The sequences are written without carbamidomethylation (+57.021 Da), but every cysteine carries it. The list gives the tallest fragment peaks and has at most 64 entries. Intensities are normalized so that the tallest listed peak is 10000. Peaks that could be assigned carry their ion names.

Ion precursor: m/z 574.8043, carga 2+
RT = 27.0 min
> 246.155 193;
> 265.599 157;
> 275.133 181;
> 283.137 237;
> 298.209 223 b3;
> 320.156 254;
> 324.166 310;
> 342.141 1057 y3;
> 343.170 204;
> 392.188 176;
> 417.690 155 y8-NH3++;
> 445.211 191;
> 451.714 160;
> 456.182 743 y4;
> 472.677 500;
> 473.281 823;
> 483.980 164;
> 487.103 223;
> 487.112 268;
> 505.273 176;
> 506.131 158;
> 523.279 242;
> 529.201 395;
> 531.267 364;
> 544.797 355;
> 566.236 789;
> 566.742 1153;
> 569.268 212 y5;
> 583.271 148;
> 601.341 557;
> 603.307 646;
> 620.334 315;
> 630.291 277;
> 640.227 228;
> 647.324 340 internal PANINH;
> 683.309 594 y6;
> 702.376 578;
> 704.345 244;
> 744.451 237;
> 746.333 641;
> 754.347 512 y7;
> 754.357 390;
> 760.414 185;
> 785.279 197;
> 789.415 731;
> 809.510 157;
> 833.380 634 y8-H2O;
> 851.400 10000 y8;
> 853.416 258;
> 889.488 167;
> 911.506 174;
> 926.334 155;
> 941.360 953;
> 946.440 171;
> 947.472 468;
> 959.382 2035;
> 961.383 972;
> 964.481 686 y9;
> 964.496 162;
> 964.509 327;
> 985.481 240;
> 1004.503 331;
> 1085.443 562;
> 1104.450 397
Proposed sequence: AIIPANINHGE
Estimated probability: 99%
Competing matches: none close
Elemental formula: C50H81N15O16
Theoretical neutral mass: 1147.5986 Da
Mass error: -3.9 ppm
Explained intensity: 42%
Bond coverage: 7 of 10
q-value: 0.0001
Protein match: Phosphomethylpyrimidine synthase (thiC, B8GX84)
Protein positions: 192-202

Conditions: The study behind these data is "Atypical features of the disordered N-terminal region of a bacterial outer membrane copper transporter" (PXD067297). This one is from Caulobacter vibrioides NA1000. Sample conditions: strain: NA1000; medium: PYE. Proteolysis was carried out with trypsin. The spectra were recorded on timsTOF Pro.